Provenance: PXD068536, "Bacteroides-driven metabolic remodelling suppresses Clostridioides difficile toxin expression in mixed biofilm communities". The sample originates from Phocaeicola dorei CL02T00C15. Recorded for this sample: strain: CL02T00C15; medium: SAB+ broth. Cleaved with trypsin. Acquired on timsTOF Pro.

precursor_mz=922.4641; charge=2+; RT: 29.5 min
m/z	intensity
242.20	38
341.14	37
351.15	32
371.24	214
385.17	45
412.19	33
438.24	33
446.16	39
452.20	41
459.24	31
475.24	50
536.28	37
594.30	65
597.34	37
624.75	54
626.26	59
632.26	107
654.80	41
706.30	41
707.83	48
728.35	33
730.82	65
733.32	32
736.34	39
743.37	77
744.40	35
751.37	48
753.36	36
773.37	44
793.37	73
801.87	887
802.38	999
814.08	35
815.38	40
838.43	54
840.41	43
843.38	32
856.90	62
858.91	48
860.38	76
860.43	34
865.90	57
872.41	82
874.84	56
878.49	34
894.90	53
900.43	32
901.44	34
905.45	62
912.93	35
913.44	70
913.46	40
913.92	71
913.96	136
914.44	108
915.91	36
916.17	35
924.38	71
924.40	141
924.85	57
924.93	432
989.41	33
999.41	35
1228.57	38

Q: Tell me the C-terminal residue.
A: Residue: arginine (R).

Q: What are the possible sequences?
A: LKPYNQEVEEQDPVR
Confidence: very high, 99%
Could also be: none close

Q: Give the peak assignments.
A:
- 802.38: y_13++ isotope
- 801.87: y_13++
- 371.24: y_3+
- 913.96: prec-NH3++
- 872.41: y_7+
- 743.37: y_6+
- 793.37: y_13-NH3++
- 913.46: prec-H2O++
- 1228.57: y_10+
- 341.14: int. QDP
- 753.36: y_12++
- 744.40: b_6+
- 728.35: b_12-H2O++

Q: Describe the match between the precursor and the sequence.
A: Calculated m/z 922.4629 implies an error of +1.3 ppm.

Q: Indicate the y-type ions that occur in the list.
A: y3, y6, y7, y10, y12 and y13.

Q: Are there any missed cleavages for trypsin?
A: No missed sites.